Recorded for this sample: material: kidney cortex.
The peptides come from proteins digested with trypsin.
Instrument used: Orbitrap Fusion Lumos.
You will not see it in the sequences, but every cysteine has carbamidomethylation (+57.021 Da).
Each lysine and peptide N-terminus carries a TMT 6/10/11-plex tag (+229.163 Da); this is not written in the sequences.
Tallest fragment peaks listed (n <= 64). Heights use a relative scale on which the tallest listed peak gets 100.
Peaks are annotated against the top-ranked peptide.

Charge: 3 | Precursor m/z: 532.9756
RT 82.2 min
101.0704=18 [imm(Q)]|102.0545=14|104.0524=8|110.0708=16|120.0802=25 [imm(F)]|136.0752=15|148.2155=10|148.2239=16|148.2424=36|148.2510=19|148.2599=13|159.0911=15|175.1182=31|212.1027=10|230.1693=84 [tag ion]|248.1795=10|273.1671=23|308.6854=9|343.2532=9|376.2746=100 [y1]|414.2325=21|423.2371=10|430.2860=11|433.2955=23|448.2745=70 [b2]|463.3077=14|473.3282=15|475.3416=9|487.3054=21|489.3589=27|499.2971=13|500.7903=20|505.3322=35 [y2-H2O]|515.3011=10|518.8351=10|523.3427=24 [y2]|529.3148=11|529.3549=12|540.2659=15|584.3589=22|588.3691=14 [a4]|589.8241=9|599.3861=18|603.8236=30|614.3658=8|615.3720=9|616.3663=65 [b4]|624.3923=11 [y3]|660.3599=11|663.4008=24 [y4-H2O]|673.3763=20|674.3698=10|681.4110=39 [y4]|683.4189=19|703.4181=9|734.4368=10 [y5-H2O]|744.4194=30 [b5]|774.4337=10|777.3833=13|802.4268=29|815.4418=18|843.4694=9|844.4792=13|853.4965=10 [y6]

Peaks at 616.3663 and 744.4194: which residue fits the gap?
With a residue mass of 128.0586, glutamine (Q) matches the gap of 128.0531.

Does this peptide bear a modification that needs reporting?
No modifications to list.

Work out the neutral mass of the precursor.
M = (m/z − 1.00728) × 3 = 1595.905 Da.

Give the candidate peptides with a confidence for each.
1) AFPAQTAGTFK, 0.99

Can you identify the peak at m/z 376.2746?
m/z 376.2746 is y1: the last residue (K), charge 1+.

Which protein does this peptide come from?
BAR/IMD domain-containing adapter protein 2 (BAIAP2, A0ABI7ZSN9), residues 475 to 485.

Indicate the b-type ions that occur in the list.
b2, b4 and b5.

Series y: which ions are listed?
y1, y2, y3, y4 and y6.